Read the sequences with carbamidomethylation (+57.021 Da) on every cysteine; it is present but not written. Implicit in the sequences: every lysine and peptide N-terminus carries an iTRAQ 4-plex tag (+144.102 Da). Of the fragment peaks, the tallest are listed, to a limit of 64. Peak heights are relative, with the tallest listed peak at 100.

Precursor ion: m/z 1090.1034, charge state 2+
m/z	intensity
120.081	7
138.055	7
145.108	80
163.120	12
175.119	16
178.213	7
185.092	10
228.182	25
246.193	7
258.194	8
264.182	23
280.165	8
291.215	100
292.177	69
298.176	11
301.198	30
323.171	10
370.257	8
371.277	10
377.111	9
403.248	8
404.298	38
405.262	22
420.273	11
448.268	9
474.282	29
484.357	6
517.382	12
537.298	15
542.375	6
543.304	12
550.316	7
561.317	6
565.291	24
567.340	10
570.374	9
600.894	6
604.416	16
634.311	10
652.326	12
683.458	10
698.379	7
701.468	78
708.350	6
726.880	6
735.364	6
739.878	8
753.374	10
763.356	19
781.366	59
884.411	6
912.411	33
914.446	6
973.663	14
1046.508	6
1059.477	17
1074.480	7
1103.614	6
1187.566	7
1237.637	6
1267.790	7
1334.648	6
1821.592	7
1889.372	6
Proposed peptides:
* FLCSEMFFKPSLIK	secure, 99%
Modified residues: only the fixed ones
Monoisotopic mass: 2178.1947 Da
Error: -1.1 ppm
Explained intensity: 72%
Cleavages seen: 13 of 13
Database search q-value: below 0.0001
Protein: Actin-like protein 7A (Actl7a, Q9QY84)
Location: 321-334
Species: Mus musculus
Measured neutral mass: 2178.192 Da
Order not fixed by the main ion series: none
What each peak is: 120.081: Imm-F | 145.108: cleaved tag | 185.092: internal PS | 264.182: a1+ | 280.165: internal PSL-H2O | 291.215: y1+ | 292.177: b1+ | 298.176: internal PSL | 370.257: internal KP | 377.111: internal CSE | 404.298: y2+ | 405.262: b2+ | 420.273: internal FK | 517.382: y3+ | 537.298: a3+ | 565.291: b3+ | 567.340: internal FFK | 570.374: internal KPSL | 604.416: y4+ | 634.311: b4-H2O+ | 652.326: b4+ | 683.458: y5-H2O+ | 698.379: internal MFFK | 701.468: y5+ | 739.878: b9++ | 753.374: a5+ | 763.356: b5-H2O+ | 781.366: b5+ | 884.411: a6+ | 912.411: b6+ | 973.663: y6+ | 1059.477: b7+ | 1267.790: y8+

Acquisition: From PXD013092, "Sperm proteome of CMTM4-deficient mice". Material from Mus musculus was analysed. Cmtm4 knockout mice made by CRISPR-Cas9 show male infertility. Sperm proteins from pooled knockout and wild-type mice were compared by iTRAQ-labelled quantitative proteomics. The proteins were cleaved with trypsin. Tandem mass spectra were obtained on Q Exactive.